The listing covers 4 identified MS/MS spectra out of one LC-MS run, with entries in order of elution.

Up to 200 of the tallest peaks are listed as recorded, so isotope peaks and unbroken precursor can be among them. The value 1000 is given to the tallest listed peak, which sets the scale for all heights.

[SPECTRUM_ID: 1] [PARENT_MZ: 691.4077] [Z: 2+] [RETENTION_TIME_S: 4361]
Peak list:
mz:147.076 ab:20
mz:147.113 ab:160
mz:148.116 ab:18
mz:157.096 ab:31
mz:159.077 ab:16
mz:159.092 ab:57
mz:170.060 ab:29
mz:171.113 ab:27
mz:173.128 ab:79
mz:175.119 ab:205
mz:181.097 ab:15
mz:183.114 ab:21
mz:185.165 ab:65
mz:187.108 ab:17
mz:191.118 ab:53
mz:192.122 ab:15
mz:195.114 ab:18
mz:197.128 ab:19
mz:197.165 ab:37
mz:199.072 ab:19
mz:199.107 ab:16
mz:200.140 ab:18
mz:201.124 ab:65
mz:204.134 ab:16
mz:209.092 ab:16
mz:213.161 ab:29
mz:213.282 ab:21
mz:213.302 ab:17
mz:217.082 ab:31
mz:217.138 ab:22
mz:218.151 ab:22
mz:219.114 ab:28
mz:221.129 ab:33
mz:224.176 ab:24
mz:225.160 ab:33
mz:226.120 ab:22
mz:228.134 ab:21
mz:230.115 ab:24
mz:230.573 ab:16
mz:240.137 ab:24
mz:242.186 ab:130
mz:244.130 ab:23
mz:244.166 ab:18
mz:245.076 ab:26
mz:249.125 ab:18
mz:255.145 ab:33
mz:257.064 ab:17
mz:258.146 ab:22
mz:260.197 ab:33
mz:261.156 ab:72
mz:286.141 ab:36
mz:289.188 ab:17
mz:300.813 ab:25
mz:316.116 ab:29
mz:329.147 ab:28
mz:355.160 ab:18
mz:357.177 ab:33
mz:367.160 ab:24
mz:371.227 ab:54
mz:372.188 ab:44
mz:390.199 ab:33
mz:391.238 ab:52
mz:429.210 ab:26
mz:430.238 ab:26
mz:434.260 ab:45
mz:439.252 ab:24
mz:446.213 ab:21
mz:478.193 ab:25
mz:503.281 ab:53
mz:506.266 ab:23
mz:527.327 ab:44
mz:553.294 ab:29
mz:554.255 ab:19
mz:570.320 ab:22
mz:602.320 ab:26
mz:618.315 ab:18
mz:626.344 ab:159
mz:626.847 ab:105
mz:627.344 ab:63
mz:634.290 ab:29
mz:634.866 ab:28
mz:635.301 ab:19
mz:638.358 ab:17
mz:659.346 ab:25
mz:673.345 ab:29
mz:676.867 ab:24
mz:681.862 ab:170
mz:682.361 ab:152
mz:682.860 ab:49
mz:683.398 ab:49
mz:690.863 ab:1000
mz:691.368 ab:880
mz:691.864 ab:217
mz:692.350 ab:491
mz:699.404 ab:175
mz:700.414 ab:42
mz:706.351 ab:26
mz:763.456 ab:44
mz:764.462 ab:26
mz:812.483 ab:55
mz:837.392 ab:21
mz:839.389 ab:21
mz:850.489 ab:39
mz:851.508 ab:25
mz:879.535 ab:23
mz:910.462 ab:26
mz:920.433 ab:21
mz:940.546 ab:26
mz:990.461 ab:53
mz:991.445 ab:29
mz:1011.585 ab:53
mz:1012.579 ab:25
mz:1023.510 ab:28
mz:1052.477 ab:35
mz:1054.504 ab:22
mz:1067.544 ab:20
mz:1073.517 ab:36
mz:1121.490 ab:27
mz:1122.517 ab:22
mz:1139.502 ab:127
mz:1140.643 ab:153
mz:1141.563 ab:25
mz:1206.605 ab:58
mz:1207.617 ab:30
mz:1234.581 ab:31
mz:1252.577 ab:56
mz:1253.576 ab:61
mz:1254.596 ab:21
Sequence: LKEAQLPVIENK
Confidence in the match: confident
Mods: none
Monoisotopic mass: 1380.7977 Da
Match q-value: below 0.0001
Protein's organism: Rattus norvegicus
Order not fixed by the main ion series: P7-V8
Fragment assignments:
ion	m/z
y1	147.113
y1 iso1	148.116
b2-18	224.176
b2-17	225.160
b2	242.186
y2-17	244.130
y2	261.156
int. EAQ	329.147
int. IEN	357.177
b3	371.227
y3-18	372.188
y3	390.199
int. PVIE	439.252
y4	503.281
b5-17	553.294
b5	570.320
y11-17(2+)	626.344
y11-17(2+) iso1	626.847
y11-17(2+) iso2	627.344
y11(2+)	634.866
b6	683.398
y6	699.404
y6 iso1	700.414
y7	812.483
b8	879.535
y8	940.546
y9	1011.585
y9 iso1	1012.579
y10	1140.643

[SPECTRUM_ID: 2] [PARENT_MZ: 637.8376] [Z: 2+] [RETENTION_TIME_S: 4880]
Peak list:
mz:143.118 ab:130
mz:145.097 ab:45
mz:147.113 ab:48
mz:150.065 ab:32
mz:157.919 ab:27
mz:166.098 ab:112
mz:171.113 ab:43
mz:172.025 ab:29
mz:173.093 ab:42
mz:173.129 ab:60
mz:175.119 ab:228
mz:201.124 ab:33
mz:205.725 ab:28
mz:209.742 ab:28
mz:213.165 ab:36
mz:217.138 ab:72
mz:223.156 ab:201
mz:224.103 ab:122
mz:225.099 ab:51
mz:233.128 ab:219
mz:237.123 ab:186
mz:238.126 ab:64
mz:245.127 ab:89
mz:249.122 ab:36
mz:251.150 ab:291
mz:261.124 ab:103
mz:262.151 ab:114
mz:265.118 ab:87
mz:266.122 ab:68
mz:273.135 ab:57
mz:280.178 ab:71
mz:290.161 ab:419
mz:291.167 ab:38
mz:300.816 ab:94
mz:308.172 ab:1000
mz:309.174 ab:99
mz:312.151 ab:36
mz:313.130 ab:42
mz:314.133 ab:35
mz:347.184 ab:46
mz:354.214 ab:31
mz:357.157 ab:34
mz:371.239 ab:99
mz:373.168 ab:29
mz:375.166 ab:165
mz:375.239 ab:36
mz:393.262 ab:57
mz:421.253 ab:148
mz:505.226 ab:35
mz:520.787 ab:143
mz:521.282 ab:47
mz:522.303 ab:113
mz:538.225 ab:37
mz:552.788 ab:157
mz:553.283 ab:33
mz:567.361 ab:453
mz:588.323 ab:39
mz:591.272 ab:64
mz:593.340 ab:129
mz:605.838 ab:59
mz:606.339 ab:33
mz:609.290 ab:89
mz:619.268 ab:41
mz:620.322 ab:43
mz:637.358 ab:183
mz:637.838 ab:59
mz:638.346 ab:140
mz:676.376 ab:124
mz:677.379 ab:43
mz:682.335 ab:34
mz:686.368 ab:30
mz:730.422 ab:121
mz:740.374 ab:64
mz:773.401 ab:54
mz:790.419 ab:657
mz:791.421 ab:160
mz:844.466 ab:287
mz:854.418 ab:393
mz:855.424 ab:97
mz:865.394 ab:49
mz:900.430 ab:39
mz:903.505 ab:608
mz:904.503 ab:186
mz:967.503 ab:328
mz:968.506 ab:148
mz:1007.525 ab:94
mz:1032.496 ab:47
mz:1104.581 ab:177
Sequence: GLHLNM(ox)AFISR
Confidence in the match: confident
Mods: oxidation on M6
Monoisotopic mass: 1273.6601 Da
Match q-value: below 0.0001
Protein's organism: Rattus norvegicus
Order not fixed by the main ion series: G1-L2
Fragment assignments:
ion	m/z
a2	143.118
b2	171.113
y1	175.119
y2-17	245.127
y2	262.151
a3	280.178
b3-18	290.161
b3-18 iso1	291.167
b3	308.172
b3 iso1	309.174
y3	375.239
a4	393.262
b4	421.253
y9-64(2+)	520.787
y4	522.303
y9(2+)	552.788
y5	593.340
precursor-64(2+)	605.838
precursor-64(2+) iso1	606.339
precursor(2+)	637.838
y6-64	676.376
y6-64 iso1	677.379
b6	682.335
y6	740.374
y7-64	790.419
y7-64 iso1	791.421
y7	854.418
y7 iso1	855.424
b8	900.430
y8-64	903.505
y8-64 iso1	904.503
y8	967.503
y8 iso1	968.506

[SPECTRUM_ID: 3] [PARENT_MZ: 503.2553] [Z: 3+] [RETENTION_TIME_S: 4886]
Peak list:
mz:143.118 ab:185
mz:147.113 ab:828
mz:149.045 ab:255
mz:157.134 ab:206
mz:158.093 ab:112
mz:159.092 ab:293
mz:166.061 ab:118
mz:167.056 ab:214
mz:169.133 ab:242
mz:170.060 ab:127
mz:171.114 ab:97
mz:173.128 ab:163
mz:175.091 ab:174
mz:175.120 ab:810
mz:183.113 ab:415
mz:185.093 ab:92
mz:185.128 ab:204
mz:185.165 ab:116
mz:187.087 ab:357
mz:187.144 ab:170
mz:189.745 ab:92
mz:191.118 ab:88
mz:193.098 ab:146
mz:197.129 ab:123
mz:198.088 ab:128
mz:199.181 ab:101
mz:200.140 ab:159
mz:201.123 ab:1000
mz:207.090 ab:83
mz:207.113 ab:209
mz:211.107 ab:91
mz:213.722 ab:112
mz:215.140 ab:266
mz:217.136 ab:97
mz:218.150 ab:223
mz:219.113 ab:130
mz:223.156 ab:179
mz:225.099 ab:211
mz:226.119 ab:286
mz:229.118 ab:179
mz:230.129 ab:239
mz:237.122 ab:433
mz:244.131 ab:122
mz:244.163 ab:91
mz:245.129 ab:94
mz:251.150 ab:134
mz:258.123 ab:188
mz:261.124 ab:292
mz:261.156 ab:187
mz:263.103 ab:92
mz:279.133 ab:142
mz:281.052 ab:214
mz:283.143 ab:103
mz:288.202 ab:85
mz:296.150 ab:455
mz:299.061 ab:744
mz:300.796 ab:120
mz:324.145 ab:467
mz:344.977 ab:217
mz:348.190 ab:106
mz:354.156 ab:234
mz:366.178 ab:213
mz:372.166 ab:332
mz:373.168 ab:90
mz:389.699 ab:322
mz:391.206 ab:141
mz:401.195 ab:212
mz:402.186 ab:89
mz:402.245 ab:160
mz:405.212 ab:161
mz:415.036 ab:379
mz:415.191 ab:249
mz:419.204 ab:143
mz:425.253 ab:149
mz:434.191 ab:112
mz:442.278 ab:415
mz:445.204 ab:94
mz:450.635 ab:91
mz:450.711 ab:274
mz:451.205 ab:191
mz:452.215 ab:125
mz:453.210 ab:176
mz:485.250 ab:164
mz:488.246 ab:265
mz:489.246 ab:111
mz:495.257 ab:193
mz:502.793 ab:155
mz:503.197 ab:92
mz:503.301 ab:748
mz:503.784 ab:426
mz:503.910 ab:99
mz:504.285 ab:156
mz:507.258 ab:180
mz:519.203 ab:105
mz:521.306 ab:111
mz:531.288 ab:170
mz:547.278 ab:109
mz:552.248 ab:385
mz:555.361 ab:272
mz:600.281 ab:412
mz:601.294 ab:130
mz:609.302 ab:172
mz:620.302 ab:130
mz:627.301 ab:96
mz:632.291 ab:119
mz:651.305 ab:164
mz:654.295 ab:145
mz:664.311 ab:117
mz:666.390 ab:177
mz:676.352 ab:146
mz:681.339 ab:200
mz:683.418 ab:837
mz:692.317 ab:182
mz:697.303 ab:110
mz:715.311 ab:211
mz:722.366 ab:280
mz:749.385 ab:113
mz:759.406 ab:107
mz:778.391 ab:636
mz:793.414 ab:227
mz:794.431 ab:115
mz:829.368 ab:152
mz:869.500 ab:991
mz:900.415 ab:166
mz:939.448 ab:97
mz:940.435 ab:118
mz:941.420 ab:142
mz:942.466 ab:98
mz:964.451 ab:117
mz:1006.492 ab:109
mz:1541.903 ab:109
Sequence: (pyro)-QAVHC(cam)IHAIFSNK
Confidence in the match: probable
Mods: cyclisation to pyroglutamate on the N-terminus and carbamidomethylation on C5
Monoisotopic mass: 1506.7402 Da
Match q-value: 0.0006
Protein's organism: Rattus norvegicus
Order not fixed by the main ion series: Q1-H4, C5-I6
Fragment assignments:
ion	m/z
y1	147.113
y2-17	244.131
y2	261.156
y3	348.190
b4-18	401.195
b7(2+)	415.191
b4	419.204
b8(2+)	450.711
y4	495.257
b9(2+)	507.258
b6	692.317
b8	900.415

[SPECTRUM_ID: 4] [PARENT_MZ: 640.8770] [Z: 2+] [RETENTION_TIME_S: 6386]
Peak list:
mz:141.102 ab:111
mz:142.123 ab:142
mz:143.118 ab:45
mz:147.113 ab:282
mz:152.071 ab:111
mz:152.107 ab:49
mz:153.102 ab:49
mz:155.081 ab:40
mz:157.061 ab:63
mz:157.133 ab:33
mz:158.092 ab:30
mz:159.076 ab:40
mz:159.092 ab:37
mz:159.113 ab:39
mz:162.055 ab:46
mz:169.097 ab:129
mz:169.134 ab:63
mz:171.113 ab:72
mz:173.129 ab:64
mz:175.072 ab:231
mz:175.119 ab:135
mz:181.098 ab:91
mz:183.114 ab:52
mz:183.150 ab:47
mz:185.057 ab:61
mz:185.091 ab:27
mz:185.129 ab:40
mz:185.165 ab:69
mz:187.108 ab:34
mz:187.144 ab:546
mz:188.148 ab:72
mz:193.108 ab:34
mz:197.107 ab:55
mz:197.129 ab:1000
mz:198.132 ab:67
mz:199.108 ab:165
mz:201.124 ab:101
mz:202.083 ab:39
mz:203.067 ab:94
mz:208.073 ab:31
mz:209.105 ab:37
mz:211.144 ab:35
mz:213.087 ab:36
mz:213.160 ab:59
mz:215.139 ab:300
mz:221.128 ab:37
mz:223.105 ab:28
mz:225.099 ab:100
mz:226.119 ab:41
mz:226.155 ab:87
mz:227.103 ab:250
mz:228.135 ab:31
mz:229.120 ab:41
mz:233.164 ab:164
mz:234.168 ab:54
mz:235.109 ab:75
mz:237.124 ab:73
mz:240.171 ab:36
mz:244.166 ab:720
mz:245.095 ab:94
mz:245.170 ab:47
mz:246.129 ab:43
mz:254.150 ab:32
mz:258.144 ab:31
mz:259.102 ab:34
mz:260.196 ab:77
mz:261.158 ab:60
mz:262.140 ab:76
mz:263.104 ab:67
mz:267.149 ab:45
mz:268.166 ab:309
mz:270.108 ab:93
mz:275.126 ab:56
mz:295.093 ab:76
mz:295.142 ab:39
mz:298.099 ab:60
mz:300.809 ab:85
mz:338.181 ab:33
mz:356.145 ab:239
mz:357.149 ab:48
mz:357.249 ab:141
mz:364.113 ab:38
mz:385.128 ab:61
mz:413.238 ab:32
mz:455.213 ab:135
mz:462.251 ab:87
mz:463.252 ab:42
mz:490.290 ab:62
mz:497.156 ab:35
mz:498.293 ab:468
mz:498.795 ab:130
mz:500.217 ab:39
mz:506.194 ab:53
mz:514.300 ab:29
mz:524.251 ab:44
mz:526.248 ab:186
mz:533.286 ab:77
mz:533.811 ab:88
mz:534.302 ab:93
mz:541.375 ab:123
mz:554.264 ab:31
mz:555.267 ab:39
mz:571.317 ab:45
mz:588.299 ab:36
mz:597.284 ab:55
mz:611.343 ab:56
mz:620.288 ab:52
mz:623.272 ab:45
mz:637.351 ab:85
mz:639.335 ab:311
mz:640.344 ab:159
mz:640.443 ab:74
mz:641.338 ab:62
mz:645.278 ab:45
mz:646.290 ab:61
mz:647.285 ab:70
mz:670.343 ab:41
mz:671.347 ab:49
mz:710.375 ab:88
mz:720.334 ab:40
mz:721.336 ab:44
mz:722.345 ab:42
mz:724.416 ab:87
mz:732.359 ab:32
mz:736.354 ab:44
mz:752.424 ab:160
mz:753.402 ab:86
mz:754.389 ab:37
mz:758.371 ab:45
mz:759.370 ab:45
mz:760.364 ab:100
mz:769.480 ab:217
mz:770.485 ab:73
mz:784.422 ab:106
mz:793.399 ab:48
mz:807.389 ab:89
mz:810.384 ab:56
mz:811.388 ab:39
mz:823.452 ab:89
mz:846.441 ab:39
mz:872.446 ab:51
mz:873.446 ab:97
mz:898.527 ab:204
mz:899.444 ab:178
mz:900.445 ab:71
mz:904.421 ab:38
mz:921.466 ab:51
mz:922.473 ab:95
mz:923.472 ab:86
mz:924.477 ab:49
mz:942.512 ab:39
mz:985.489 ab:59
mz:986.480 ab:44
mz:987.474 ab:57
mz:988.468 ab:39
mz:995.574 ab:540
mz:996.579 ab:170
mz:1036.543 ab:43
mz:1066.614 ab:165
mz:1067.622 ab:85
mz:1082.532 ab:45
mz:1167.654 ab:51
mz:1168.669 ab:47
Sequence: LTAPEEVALLPK
Confidence in the match: confident
Mods: none
Monoisotopic mass: 1279.7388 Da
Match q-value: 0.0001
Protein's organism: Rattus norvegicus
Order not fixed by the main ion series: E6-V7, A8-L9
Fragment assignments:
ion	m/z
int. AP-28	141.102
int. VA-28	143.118
y1	147.113
int. AL-28	157.133
int. AP	169.097
int. VA	171.113
int. LP-28	183.150
int. AL	185.129
a2	187.144
a2 iso1	188.148
b2-18	197.129
b2-18 iso1	198.132
int. PE-28	199.108
int. EV-28	201.124
int. LP	211.144
b2	215.139
y2-18	226.155
int. PE	227.103
int. EV	229.120
y2	244.166
y2 iso1	245.170
b3-18	268.166
int. PEE	356.145
int. PEE iso1	357.149
y3	357.249
int. EVAL	413.238
int. PEEV	455.213
y9(2+)	498.293
y9(2+) iso1	498.795
int. PEEVA	526.248
y10(2+)	533.811
y5	541.375
int. PEEVAL	639.335
y7	769.480
y7 iso1	770.485
y8	898.527
y9	995.574
y9 iso1	996.579
y10	1066.614
y10 iso1	1067.622
y11	1167.654

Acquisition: This one is from Rattus norvegicus. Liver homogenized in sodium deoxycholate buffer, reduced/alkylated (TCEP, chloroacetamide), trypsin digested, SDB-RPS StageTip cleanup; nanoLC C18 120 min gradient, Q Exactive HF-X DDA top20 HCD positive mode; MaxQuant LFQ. The sample: strain: Sprague-Dawley; material: liver; treatment: disulfiram; dose: 100 mg/kg body weight; medium: standard diet; time: 12 weeks. Cleavage enzyme: trypsin. The spectra were recorded with HCD fragmentation.